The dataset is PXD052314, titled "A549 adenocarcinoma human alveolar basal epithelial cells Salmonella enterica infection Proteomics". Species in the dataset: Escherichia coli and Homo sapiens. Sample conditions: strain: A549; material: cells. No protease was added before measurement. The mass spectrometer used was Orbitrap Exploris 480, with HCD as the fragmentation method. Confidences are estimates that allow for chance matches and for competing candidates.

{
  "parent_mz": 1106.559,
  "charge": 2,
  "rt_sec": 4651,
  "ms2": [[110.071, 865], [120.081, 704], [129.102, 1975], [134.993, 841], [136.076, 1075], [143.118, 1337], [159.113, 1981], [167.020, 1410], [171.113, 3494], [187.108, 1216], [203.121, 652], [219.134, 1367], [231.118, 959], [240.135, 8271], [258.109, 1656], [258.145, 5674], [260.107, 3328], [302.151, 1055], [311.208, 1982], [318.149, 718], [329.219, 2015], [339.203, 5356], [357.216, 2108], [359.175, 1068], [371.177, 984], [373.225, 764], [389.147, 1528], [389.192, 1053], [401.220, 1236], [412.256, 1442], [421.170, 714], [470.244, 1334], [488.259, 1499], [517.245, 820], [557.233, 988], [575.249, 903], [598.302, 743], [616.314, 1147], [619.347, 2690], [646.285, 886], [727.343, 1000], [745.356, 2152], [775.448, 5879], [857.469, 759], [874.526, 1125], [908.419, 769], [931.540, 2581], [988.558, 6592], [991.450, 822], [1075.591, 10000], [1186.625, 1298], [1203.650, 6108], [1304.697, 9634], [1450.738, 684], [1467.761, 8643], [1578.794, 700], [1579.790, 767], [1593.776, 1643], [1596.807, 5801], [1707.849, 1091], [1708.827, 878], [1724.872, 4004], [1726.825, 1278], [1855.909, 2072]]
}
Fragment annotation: immonium F (120.081); immonium Y (136.076); a2 (143.118); internal-SV-28 (159.113); b2 (171.113); internal-SV (187.108); internal-VM-28 (203.121); y2 (219.134); internal-VM (231.118); b3-18 (240.135); internal-QE (258.109); b3 (258.145); internal-MQ (260.107); internal-PFG (302.151); internal-SVM (318.149); a4 (329.219); b4-18 (339.203); b4 (357.216); internal-VMQ (359.175); internal-MQE (389.147); internal-PFGV (401.220); internal-QEY (421.170); b5-18 (470.244); b5 (488.259); b6-18 (598.302); b6 (616.314); y6 (619.347); b7-18 (727.343); b7 (745.356); y7 (775.448); b8 (908.419); y9 (931.540); y10 (988.558); b9-18 (991.450); y11 (1075.591); y12-17 (1186.625); y12 (1203.650); y13 (1304.697); y14-17 (1450.738); y14 (1467.761); y15-18 (1578.794); y15-17 (1579.790); b15 (1593.776); y15 (1596.807); y16-17 (1707.849); y16 (1724.872); y17 (1855.909)
Rank 1: VASVMQEYTQSGGVRPFGVSL (confidence 0.99)
Modified residues: none
Monoisotopic mass: 2211.0994 Da
Matched intensity: 87%
Cleavages seen: 14 of 20
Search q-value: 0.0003
Protein's organism: Homo sapiens
Residues whose order the peaks leave open: V1-A2, G13-V14, P16-V19, S20-L21